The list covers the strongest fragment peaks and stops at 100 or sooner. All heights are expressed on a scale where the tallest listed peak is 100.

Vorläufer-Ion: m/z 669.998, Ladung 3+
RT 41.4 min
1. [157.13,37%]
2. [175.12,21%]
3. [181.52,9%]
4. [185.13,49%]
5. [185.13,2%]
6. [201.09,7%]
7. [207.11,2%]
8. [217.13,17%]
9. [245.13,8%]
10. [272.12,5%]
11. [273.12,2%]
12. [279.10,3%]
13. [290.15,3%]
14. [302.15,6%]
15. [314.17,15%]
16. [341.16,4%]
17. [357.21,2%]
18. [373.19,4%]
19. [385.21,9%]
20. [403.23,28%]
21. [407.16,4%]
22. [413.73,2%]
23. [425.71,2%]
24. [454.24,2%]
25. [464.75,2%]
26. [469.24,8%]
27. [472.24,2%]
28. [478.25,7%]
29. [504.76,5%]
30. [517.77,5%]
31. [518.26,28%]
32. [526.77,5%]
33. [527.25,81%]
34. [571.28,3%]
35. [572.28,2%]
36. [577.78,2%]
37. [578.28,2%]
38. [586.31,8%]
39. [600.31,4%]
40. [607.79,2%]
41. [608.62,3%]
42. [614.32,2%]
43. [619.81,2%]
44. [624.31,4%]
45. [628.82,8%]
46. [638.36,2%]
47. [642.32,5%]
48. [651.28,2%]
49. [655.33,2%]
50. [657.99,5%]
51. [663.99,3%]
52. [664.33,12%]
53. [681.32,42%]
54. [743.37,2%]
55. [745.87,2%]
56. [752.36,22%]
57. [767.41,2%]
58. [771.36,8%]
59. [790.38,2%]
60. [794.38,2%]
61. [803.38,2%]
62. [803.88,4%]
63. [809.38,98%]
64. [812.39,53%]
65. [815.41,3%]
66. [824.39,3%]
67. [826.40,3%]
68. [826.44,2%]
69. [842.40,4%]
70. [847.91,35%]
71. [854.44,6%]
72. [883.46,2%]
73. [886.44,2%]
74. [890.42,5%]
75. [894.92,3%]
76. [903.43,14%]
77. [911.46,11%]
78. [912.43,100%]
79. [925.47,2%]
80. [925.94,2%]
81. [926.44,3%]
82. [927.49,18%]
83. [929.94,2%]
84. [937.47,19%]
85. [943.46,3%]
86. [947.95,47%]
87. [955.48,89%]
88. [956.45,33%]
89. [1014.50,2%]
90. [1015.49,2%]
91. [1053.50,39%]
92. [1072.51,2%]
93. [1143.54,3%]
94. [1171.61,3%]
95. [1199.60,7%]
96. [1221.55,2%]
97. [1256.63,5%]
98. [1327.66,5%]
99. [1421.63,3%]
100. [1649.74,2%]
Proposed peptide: LAEAPRESTPFGAYDIDR [high, 99%]
Mods: none
Molecular formula: C88H134N24O30
Calculated mass: 2006.9698 Da
Share of listed intensity explained: 89%
Protein: Uncharacterized protein (CHLRE_12g496100v5, A8JGP1)
Residues: 43-60
Organism: Chlamydomonas reinhardtii
Neutral mass: 2006.972 Da
Order taken from the database: P5-R6
Peak identities: 912.43 is y16^2; 809.38 is y7; 955.48 is b9; 527.25 is y9^2; 812.39 is y14^2; 185.13 is b2; 947.95 is y17^2; 681.32 is y5; 1053.50 is y9; 157.13 is a2; 847.91 is y15^2; 956.45 is y8; 518.26 is y4; 403.23 is y3; 752.36 is y6; 175.12 is y1; 937.47 is b9-H2O; 927.49 is a9; 217.13 is int(PF-CO); 314.17 is b3; 903.43 is y16-H2O^2; 664.33 is b13^2; 385.21 is b4; 245.13 is int(PF); 628.82 is b12^2; 469.24 is b9-H2O^2; 478.25 is b9^2; 201.09 is int(AE); 1199.60 is b11; 302.15 is int(PFG); 854.44 is b8; 526.77 is b10^2; 517.77 is b10-H2O^2; 1256.63 is b12; 272.12 is int(AEA); 1327.66 is b13; 341.16 is y5^2; 600.31 is b11^2; 803.88 is y14-NH3^2; 373.19 is int(PFGA); 407.16 is int(GAYD); 290.15 is y2; 279.10 is int(YD); 1171.61 is a11; 608.62 is y16^3; 663.99 is parent-H2O^3; 571.28 is int(PREST); 655.33 is b13-H2O^2; 826.44 is a8; 803.38 is b15^2; 273.12 is y2-NH3; 578.28 is y10^2+i; 357.21 is a4; 619.81 is b12-H2O^2; 794.38 is b15-H2O^2; 745.87 is b14^2; 651.28 is int(PFGAYD); 577.78 is y10^2; 638.36 is b6; 454.24 is int(EAPR); 767.41 is b7

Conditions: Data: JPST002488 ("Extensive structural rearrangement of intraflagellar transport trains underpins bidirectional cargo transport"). Origin (species): Chlamydomonas reinhardtii. Sample details: strain: CC-4422 (dhc1b-3, mt+); genotype: dhc1b-3 temperature-sensitive dynein-2 heavy chain mutant; material: cilia; treatment: 34 °C for 10 hours, in situ DSSO cross-linking; medium: Tris-acetate-phosphate (TAP); extract: DSSO cross-linked peptides, size exclusion chromatography fraction; fraction: SEC C4. The sample was digested using trypsin. For these measurements the instrument was Orbitrap Eclipse.